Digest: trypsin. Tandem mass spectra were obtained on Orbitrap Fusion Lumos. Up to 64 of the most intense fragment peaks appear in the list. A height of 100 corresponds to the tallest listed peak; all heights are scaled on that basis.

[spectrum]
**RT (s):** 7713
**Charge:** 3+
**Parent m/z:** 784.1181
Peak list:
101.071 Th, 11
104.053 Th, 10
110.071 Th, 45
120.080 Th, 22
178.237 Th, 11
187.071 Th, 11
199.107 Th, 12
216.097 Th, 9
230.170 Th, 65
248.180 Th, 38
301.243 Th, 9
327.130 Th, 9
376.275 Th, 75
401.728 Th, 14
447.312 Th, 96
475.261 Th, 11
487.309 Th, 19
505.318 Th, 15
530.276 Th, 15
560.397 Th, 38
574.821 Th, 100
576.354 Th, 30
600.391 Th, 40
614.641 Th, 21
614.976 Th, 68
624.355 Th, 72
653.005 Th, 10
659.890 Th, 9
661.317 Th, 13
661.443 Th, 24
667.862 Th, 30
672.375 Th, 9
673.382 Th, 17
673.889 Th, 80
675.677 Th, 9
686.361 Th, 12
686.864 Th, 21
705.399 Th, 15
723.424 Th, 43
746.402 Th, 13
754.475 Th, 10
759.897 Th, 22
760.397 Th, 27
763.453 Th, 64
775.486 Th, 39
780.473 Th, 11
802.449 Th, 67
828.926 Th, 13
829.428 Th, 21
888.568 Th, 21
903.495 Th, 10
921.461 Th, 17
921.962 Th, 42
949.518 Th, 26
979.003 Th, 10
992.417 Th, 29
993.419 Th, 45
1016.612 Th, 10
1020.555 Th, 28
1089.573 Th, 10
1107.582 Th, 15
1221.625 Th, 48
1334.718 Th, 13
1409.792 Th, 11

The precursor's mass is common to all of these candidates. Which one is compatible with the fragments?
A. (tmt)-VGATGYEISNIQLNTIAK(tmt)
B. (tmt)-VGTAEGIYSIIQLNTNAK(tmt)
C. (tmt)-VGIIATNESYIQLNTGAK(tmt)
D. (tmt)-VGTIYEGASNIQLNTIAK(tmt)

Option D. Matching the b and y ions to the spectrum gives 11 for A, 5 for B, 2 for C and 14 for D.

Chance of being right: 0.99
Peaks accounted for:
447.312 y2
376.275 y1
230.170 cleaved tag
763.453 b5
1221.625 b10
600.391 b4
775.486 y5
560.397 y3
1020.555 b8
949.518 b7
661.443 y4
888.568 y6
487.309 b3
1107.582 b9
1334.718 b11
101.071 immonium Q
1089.573 b9-18
216.097 internal GAS
301.243 a1